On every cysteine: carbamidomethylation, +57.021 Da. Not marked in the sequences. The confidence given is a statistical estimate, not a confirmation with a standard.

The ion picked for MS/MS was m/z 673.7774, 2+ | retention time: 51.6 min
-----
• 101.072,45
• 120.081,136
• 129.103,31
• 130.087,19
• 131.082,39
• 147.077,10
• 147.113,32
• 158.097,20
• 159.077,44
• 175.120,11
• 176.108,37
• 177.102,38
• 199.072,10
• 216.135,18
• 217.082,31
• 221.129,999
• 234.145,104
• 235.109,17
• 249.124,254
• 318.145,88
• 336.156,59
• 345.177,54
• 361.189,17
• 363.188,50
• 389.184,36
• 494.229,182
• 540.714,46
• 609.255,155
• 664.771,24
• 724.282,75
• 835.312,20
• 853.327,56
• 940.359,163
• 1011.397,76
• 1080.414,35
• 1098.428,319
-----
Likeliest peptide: TFSASEDN[Deamidated]MESK 0.99
Mods: deamidation on N8
Formula: C54H83N13O25S
Calculated mass: 1345.5344 Da
Precursor mass error: +4.4 ppm
Source protein: S-methylmethionine--homocysteine S-methyltransferase BHMT2 (BHMT2, Q9H2M3)
Species: Homo sapiens
Measured neutral mass: 1345.540 Da
Order taken from the database: T1-F2
Peak assignments: 221.129 [a(2)], 1098.428 [y(10)], 249.124 [b(2)], 494.229 [b(5)], 940.359 [y(8)], 609.255 [y(5)], 120.081 [imm. F], 234.145 [y(2)], 318.145 [b(3)-18], 1011.397 [y(9)], 724.282 [y(6)], 336.156 [b(3)], 853.327 [b(8)], 345.177 [y(3)-18], 363.188 [y(3)], 540.714 [y(10)-18^2], 159.077 [internal SA], 131.082 [internal SA-28], 389.184 [b(4)-18], 1080.414 [y(10)-18], 147.113 [y(1)], 217.082 [internal SE], 129.103 [y(1)-18], 664.771 [parent-18^2], 835.312 [b(8)-18], 130.087 [y(1)-17], 216.135 [y(2)-18], 235.109 [internal FS], 199.072 [internal SE-18]

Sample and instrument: The sample analysed here came from Homo sapiens. The sample: method: Q Exactive, LC-MS/MS. Peptide fragmentation: HCD.